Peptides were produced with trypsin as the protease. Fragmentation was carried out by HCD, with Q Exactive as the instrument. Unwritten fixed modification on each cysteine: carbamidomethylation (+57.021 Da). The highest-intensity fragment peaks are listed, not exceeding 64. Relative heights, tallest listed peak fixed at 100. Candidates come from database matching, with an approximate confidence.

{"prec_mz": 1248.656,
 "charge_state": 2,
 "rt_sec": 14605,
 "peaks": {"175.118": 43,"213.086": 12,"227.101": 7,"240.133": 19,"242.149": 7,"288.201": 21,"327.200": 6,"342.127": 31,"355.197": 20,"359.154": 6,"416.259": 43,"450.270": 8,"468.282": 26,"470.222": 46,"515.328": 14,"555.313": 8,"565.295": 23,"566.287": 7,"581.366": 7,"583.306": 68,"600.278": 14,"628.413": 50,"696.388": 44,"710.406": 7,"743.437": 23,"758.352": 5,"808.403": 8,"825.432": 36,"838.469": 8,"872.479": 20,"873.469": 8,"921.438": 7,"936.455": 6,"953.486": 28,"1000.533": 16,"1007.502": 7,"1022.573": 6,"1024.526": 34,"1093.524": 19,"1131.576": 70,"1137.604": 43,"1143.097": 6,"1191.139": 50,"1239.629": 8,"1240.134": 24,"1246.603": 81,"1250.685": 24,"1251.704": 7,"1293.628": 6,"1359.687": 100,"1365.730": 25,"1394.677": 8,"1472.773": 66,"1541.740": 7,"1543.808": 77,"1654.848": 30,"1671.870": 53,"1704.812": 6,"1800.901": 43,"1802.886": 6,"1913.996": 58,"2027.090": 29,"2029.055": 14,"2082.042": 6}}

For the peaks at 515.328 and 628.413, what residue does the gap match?
The separation is 113.085, consistent with leucine or isoleucine (L/I) at residue mass 113.084.

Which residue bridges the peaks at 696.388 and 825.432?
Here the gap is 129.044, a match for glutamate (E) with its residue mass of 129.043.

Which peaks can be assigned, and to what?
1359.69: y11 | 1246.60: y10 | 1543.81: y13 | 1131.58: y9 | 583.31: b5 | 1472.77: y12 | 1914.00: y16 | 1671.87: y14 | 628.41: y5 | 1191.14: y20++ | 470.22: b4 | 696.39: b6 | 1137.60: b10 | 1800.90: y15 | 416.26: y3 | 175.12: y1 | 825.43: b7 | 1024.53: b9 | 342.13: b3 | 1654.85: y14-NH3 | 2027.09: y17 | 953.49: b8 | 468.28: PEKI internal | 1365.73: b12 | 1250.69: b11 | 1240.13: p-NH3++ | 565.30: b5-H2O | 743.44: y6 | 288.20: y2 | 872.48: y7 | 355.20: PEK internal | 1000.53: y8 | 515.33: y4 | 213.09: b2 | 555.31: a5 | 808.40: b7-NH3 | 581.37: PEKIL internal | 242.15: QL internal | 710.41: PEKILE internal | 1007.50: b9-NH3 | 227.10: PE internal | 936.46: b8-NH3

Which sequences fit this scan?
DPEKILEQAIIDMQEDLVQLR (confident)

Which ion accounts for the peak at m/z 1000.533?
m/z 1000.533 is due to y8, that is, the last 8 residues (QEDLVQLR), charge 1+.

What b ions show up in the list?
b2, b3, b4, b5, b6, b7, b8, b9, b10, b11 and b12.

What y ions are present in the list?
y1, y2, y3, y4, y5, y6, y7, y8, y9, y10, y11, y12, y13, y14, y15, y16, y17 and y20.